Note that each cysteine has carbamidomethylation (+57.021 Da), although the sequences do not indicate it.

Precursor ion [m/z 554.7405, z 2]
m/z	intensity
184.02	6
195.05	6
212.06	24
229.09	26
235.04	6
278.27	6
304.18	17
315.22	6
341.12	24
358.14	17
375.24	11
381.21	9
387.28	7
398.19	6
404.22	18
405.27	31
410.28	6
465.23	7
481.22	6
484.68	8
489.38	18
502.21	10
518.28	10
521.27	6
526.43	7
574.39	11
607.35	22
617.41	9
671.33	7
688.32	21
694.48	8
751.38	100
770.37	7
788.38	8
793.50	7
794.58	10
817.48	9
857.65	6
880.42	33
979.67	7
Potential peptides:
#1 NNEGSAMTER, 99%
PTMs: none
Chemical formula: C41H69N15O19S
Cleavages seen: 6 of 9
Ions assigned:
212.06,b2-NH3
229.09,b2
304.18,y2
341.12,b3-NH3
358.14,b3
398.19,b4-NH3
405.27,y3
502.21,b5
518.28,y4-H2O
607.35,y5
694.48,y6
751.38,y7
788.38,b8-NH3
880.42,y8

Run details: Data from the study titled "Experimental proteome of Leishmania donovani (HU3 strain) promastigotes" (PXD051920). The sample derives from Leishmania donovani. Peptides were generated by digestion with trypsin. Acquisition was done on LTQ Orbitrap Velos. The fragment scans are low resolution (about ±0.5 m/z).